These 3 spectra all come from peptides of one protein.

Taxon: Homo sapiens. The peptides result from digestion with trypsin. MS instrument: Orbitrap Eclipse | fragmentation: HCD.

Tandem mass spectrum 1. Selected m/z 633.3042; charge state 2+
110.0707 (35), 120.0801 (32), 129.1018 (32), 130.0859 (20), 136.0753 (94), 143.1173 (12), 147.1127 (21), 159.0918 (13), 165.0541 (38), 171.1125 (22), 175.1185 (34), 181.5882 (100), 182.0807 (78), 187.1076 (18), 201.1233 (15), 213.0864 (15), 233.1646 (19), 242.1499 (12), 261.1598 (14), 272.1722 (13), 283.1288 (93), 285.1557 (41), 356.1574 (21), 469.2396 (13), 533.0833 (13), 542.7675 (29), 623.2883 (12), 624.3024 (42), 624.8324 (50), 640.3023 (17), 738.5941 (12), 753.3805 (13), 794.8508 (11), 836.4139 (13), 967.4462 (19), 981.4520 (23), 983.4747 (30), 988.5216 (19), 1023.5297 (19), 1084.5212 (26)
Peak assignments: y1+ (182.0807); y2+ (283.1288); y9+ (981.4520); b2+ (171.1125); b3+ (285.1557); b5+ (469.2396); b7+ (640.3023); b8+ (753.3805); b10+ (983.4747); b11+ (1084.5212); b9-H2O+ (836.4139); a2+ (143.1173); precursor-H2O++ (624.3024); internal NPSG (356.1574); Imm-Y (136.0753)
Best candidate: VANPSGNLTETY
Assignment confidence: high

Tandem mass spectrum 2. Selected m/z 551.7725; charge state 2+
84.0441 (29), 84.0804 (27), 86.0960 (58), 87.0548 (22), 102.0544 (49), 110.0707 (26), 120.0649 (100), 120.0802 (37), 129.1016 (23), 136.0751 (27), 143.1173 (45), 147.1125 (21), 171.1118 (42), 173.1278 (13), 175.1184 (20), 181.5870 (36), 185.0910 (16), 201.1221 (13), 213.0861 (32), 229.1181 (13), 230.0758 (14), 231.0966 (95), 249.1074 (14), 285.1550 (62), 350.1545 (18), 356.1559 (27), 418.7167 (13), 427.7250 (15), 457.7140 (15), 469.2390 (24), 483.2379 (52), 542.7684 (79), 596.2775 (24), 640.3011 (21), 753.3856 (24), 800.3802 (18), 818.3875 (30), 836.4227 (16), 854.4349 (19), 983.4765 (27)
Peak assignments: y1+ (120.0649); y2+ (249.1074); y3+ (350.1545); y8+ (818.3875); b2+ (171.1118); b3+ (285.1550); b5+ (469.2390); b7+ (640.3011); b8+ (753.3856); b9+ (854.4349); b10+ (983.4765); y1-H2O+ (102.0544); y2-H2O+ (231.0966); y8-H2O+ (800.3802); b9-H2O+ (836.4227); a2+ (143.1173); precursor-H2O++ (542.7684); internal PS (185.0910); internal NPSG (356.1559); Imm-E-H2O (84.0441); Imm-L/I (86.0960); Imm-N (87.0548)
Best candidate: VANPSGNLTET
Assignment confidence: high

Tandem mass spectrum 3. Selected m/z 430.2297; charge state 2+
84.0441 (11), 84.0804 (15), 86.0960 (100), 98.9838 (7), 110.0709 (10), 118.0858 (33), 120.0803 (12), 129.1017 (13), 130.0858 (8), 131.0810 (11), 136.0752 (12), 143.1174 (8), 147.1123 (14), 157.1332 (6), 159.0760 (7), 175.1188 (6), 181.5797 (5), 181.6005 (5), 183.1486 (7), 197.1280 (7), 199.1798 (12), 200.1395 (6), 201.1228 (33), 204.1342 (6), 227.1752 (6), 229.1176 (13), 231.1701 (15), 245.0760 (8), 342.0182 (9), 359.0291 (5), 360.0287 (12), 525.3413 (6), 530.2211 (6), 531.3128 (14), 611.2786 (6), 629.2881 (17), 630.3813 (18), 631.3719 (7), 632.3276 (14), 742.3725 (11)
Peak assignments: y1+ (118.0858); y2+ (231.1701); b2+ (159.0760); b6+ (530.2211); b7+ (629.2881); b8+ (742.3725); b7-H2O+ (611.2786); a2+ (131.0810); Imm-E-H2O (84.0441); Imm-L/I (86.0960)
Best candidate: SAGQGEVLV
Assignment confidence: high

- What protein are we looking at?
  Filamin-A (FLNA, P21333).